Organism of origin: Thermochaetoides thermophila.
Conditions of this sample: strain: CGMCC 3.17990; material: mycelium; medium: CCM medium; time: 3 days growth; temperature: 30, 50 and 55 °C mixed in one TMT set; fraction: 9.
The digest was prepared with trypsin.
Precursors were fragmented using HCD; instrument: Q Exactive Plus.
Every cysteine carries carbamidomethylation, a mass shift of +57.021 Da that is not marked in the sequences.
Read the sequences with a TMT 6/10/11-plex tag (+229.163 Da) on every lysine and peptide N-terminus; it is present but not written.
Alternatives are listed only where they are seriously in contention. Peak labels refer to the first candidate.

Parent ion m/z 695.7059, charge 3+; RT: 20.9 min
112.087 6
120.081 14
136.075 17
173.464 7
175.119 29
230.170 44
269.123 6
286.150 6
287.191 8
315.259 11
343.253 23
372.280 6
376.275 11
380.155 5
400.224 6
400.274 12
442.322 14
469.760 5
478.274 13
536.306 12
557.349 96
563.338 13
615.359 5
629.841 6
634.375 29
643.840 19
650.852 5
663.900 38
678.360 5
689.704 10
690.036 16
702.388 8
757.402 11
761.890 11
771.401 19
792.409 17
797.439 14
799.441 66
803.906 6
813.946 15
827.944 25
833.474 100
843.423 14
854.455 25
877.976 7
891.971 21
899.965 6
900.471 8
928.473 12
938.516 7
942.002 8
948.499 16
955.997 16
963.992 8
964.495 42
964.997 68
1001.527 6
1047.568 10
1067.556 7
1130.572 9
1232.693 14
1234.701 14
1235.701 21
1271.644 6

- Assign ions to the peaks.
  112.087 immonium R-NH3 | 120.081 immonium F | 136.075 immonium Y | 175.119 y1 | 230.170 tag ion | 286.150 y2-NH3 | 287.191 b1 | 372.280 a2 | 400.224 y7++ | 400.274 b2 | 469.760 y8-NH3++ | 478.274 y8++ | 563.338 b3 | 615.359 y5 | 634.375 b4 | 643.840 b9++ | 689.704 parent-H2O+++ | 690.036 parent-NH3+++ | 702.388 y6 | 761.890 y13++ | 771.401 b12++ | 797.439 b5 | 799.441 y7 | 827.944 b13++ | 843.423 y14++ | 854.455 b6 | 891.971 b14++ | 899.965 y15++ | 900.471 y15++ isotope | 938.516 y8-NH3 | 955.997 b15++ | 1001.527 b7 | 1067.556 y9-NH3 | 1130.572 b8 | 1271.644 y11-NH3

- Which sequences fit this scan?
    GIYAYGFERPSAIQQR	0.99
Likely also present: LVDPSICK, 2+, precursor 695.41. Ions: 376.275 y1 | 442.322 b2 | 536.306 y2 | 557.349 b3 | 833.474 y5 | 948.499 y6 | 1047.568 y7